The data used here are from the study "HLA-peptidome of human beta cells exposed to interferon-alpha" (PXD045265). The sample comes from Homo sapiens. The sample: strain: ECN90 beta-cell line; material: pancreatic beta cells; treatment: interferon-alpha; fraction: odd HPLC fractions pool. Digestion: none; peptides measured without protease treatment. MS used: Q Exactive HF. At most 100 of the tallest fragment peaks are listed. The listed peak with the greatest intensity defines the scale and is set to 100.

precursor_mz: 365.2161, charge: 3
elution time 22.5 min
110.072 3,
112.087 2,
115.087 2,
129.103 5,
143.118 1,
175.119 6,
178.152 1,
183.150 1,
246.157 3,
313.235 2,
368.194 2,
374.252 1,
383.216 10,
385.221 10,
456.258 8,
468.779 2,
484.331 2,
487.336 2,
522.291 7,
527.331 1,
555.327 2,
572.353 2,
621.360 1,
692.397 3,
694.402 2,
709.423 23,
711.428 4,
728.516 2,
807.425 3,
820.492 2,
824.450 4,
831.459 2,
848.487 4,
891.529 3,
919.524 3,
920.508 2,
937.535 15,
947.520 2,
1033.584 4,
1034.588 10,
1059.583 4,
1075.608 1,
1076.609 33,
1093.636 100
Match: RLDAVRHAR
Posterior probability: 99%
PTMs: none
Theoretical neutral mass: 1092.6265 Da
Bonds covered: 8 of 8
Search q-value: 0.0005
Organism: Homo sapiens
Stretches of unproven order: none
Fragment assignments: immonium H = 110.07; immonium R-NH3 = 112.09; y1+ = 175.12; y2+ = 246.16; b3-NH3+ = 368.19; y3+ = 383.22; b3+ = 385.22; b4+ = 456.26; y4-NH3+ = 522.29; a5+ = 527.33; b5+ = 555.33; y5-NH3+ = 621.36; y6-NH3+ = 692.40; b6-NH3+ = 694.40; y6+ = 709.42; b6+ = 711.43; y7-NH3+ = 807.43; a7+ = 820.49; y7+ = 824.45; b7-NH3+ = 831.46; b7+ = 848.49; a8+ = 891.53; b8+ = 919.52; y8-NH3+ = 920.51; y8+ = 937.54; precursor+ = 1093.64